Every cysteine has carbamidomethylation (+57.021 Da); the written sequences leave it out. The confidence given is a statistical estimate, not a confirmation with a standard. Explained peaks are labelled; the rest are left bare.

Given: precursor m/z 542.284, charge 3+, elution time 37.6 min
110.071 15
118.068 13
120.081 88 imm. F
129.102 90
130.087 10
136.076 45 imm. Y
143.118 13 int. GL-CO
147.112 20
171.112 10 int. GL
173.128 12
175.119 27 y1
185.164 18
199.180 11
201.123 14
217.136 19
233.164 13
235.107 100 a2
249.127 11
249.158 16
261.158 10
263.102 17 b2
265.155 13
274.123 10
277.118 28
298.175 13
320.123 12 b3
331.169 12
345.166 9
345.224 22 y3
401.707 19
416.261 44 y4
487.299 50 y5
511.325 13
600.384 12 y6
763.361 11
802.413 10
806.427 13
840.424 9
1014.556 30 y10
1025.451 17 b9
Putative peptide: DFGYKPTTDLAAGLR
Estimated probability: 99%
PTMs: none
Calculated monoisotopic mass: 1623.8257 Da
Intensity explained: 53%
Bond coverage: 8 of 14
Protein match: UDP-glucuronate 4-epimerase 6 (GAE6, Q9LIS3)
Precursor neutral mass: 1623.830 Da

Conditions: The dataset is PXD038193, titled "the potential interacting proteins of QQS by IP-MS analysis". Sample: Arabidopsis thaliana. Sample details: material: anthers; time: flower stage 12-15; genotype: QQS overexpression (35S:QQS-Flag); extract: anti-FLAG immunoprecipitation. Protease: trypsin. Mass spectrometer LTQ, fragmentation HCD.